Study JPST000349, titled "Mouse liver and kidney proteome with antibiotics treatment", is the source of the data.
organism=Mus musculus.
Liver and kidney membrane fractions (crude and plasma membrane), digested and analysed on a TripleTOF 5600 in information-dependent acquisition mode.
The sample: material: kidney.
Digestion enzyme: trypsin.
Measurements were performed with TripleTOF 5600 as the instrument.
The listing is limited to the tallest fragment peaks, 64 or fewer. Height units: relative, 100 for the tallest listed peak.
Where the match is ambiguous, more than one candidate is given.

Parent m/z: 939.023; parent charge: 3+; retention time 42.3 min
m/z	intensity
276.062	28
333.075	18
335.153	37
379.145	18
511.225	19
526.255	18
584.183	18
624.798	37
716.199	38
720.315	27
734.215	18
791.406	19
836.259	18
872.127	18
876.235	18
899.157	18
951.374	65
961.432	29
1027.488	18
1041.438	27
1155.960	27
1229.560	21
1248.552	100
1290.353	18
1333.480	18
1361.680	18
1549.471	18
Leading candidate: C[Carbamidomethyl]DNDNDC[Carbamidomethyl]GDGSDELPTVC[Carbamidomethyl]AFHTC[Carbamidomethyl]R [high]
Modifications: carbamidomethylation on C1, carbamidomethylation on C7, carbamidomethylation on C18 and carbamidomethylation on C23; Formula: C108H163N35O46S4; Theoretical neutral mass: 2814.0374 Da; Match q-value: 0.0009; Organism: Mus musculus; Measured neutral mass: 2814.047 Da
Fragment assignments:
276.062	28	b2
333.075	18	unknown
335.153	37	y2
379.145	18	unknown
511.225	19	unknown
526.255	18	unknown
584.183	18	unknown
624.798	37	unknown
716.199	38	b6-H2O
720.315	27	y5
734.215	18	b6
791.406	19	unknown
836.259	18	unknown
872.127	18	unknown
876.235	18	b7-H2O
899.157	18	unknown
951.374	65	y7
961.432	29	unknown
1027.488	18	unknown
1041.438	27	y18^2
1155.960	27	y20^2
1229.560	21	unknown
1248.552	100	y10
1290.353	18	unknown
1333.480	18	unknown
1361.680	18	unknown
1549.471	18	b14-H2O